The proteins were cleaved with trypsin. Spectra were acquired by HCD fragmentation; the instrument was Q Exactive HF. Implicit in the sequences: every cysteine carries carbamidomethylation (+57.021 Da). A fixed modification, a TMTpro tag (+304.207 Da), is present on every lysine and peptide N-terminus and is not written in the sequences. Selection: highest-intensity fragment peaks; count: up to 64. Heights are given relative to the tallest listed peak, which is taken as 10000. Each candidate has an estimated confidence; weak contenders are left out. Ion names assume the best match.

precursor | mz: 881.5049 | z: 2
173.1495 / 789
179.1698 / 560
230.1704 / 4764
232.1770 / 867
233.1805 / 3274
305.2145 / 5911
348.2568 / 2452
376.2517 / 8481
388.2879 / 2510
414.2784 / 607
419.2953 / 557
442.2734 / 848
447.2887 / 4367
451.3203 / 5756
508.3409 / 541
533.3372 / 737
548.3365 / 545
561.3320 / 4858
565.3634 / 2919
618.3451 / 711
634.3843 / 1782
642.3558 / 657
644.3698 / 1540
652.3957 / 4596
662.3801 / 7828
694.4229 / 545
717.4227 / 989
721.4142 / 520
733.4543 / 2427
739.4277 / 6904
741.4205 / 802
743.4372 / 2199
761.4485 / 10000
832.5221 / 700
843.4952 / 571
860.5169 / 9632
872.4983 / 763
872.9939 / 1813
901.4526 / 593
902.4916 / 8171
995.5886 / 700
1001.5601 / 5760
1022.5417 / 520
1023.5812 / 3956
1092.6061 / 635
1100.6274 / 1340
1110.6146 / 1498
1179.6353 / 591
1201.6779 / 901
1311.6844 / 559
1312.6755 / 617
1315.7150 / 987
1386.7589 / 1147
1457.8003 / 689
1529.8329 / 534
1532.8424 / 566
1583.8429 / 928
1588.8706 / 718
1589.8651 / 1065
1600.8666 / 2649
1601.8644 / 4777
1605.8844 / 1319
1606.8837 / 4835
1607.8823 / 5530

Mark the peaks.
305.2145 tag ion | 348.2568 a1+ | 376.2517 b1+ | 419.2953 a2+ | 447.2887 b2+ | 451.3203 y1+ | 533.3372 a3+ | 548.3365 y2-NH3+ | 561.3320 b3+ | 565.3634 y2+ | 634.3843 y3-H2O+ | 644.3698 b4-H2O+ | 652.3957 y3+ | 662.3801 b4+ | 721.4142 y4-H2O+ | 733.4543 a5+ | 739.4277 y4+ | 743.4372 b5-H2O+ | 761.4485 b5+ | 832.5221 a6+ | 843.4952 b6-NH3+ | 860.5169 b6+ | 872.4983 precursor-H2O++ | 872.9939 precursor-NH3++ | 902.4916 y5+ | 995.5886 a7+ | 1001.5601 y6+ | 1023.5812 b7+ | 1092.6061 b8-H2O+ | 1100.6274 y7+ | 1110.6146 b8+ | 1179.6353 b9-H2O+ | 1201.6779 y8+ | 1311.6844 b10+ | 1315.7150 y9+ | 1386.7589 y10+

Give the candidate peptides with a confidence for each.
AANTVVYSSNK
Match confidence: firm, 99%

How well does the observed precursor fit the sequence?
The error is +2.0 ppm, given a calculated m/z of 881.5032.

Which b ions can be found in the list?
b1, b2, b3, b4, b5, b6, b7, b8 and b10.

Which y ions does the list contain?
y1, y2, y3, y4, y5, y6, y7, y8, y9 and y10.